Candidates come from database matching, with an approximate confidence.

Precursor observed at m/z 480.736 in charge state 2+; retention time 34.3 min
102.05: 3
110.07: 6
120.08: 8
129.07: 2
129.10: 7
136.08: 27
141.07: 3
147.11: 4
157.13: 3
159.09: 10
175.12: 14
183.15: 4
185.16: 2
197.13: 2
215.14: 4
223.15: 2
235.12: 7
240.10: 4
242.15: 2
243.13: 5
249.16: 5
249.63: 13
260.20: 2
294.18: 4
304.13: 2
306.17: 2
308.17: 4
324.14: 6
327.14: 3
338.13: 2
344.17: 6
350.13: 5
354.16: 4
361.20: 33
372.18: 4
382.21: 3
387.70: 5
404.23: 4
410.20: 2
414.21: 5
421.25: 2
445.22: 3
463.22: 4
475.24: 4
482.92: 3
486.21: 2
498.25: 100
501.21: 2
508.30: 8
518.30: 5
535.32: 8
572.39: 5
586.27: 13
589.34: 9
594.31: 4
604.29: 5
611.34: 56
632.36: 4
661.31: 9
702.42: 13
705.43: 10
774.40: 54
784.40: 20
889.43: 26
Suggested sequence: ADYIHWR [99%]
PTMs: none | Elemental formula: C45H61N13O11 | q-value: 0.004 | Protein: Uncharacterized protein (PPAR00522_LOCUS21113, A0A7S0VJV3) | Measured neutral mass: 959.457 Da | Peptide ends: one end was not made by the enzyme | Residues whose order the peaks leave open: none
Fragment ions: 110.07 = imm(H) | 136.08 = imm(Y) | 175.12 = y1 | 306.17 = y4^2+ | 324.14 = HW internal | 344.17 = y2-17 | 350.13 = b3 | 361.20 = y2 | 387.70 = y5^2+ | 414.21 = YIH internal | 445.22 = y6^2+ | 463.22 = b4 | 498.25 = y3 | 594.31 = y4-17 | 611.34 = y4 | 774.40 = y5 | 889.43 = y6

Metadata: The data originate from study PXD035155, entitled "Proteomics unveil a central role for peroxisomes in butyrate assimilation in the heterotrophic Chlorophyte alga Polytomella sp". The sample was prepared from Polytomella sp. SAG 198.80. Sample conditions: strain: SAG 198.80; material: cells; medium: HBP medium with butyrate (1 gC/L); time: exponential growth phase. The proteins underwent trypsin digestion. These spectra were measured on Q Exactive HF.